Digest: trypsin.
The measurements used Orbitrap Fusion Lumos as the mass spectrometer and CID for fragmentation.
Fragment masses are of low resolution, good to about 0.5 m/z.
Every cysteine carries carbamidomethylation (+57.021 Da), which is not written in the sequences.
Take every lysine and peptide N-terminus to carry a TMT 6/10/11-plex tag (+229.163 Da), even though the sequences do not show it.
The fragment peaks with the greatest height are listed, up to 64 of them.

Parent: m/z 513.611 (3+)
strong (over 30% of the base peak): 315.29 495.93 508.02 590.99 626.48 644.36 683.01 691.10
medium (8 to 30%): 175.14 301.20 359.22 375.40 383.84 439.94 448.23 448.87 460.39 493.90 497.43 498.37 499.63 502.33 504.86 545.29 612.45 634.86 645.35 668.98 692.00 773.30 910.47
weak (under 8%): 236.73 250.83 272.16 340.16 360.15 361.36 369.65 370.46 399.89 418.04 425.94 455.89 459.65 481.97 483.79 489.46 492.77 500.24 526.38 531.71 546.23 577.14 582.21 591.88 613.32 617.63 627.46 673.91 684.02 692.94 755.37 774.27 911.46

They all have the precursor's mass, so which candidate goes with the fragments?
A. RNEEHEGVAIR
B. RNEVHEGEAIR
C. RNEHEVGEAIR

Choose C, RNEHEVGEAIR.

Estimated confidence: secure, 99%
What each peak is: {"508.02": "precursor-H2O³⁺", "626.48": "b9²⁺", "590.99": "b8²⁺", "683.01": "b10²⁺", "315.29": "b3²⁺", "644.36": "y6", "448.23": "b5²⁺", "383.84": "b4²⁺", "545.29": "y5", "359.22": "y3", "910.47": "y8", "645.35": "y6+i", "773.30": "y7", "612.45": "b3-NH3", "175.14": "y1", "911.46": "y8+i", "526.38": "b7²⁺", "546.23": "y5+i", "774.27": "y7+i", "500.24": "b2", "613.32": "b3-NH3+i", "360.15": "y3+i"}